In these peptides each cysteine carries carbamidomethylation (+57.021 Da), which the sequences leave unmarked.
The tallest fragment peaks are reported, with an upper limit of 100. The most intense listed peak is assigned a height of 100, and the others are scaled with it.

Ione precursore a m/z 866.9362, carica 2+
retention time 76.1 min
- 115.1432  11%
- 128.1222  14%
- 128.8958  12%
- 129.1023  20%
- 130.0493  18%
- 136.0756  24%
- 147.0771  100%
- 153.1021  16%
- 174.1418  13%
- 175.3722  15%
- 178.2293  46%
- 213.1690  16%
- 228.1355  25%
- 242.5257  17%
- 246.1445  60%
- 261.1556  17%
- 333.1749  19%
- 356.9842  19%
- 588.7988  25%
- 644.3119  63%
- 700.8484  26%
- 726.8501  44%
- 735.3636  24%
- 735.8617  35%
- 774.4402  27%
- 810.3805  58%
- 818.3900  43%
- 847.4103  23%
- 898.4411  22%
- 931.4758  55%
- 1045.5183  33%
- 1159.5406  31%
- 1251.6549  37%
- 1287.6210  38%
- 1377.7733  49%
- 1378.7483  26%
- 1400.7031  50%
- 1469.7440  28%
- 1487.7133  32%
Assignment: FEHFSGLLNNQLSVQ (very strong, 99%)
Theoretical neutral mass: 1731.8580 Da
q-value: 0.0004
Neutral mass: 1731.858 Da
Residues whose order the peaks leave open: F1-L7
Peak annotations:
m/z 147.0771: y1
m/z 246.1445: y2
m/z 333.1749: y3
m/z 818.3900: b7
m/z 931.4758: b8
m/z 1045.5183: b9
m/z 1159.5406: b10
m/z 1287.6210: b11
m/z 644.3119: b11^2
m/z 1400.7031: b12
m/z 700.8484: b12^2
m/z 1487.7133: b13
m/z 130.0493: y1-NH3
m/z 228.1355: y2-H2O
m/z 1469.7440: b13-H2O
m/z 735.3636: b13-H2O^2
m/z 735.8617: b13-NH3^2

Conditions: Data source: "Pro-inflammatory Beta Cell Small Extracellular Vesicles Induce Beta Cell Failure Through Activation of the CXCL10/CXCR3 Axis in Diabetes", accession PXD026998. Organism(s): Mus musculus. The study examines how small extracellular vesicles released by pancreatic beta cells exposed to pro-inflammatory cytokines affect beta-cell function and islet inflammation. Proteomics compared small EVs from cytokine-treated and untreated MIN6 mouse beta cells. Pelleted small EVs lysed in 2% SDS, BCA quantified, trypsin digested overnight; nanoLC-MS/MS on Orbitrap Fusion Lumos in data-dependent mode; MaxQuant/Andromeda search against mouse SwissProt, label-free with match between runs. The sample: strain: MIN6; material: small extracellular vesicles from beta cells. Proteins were digested with trypsin. The instrument in this experiment was Orbitrap Fusion Lumos; ions were fragmented by HCD.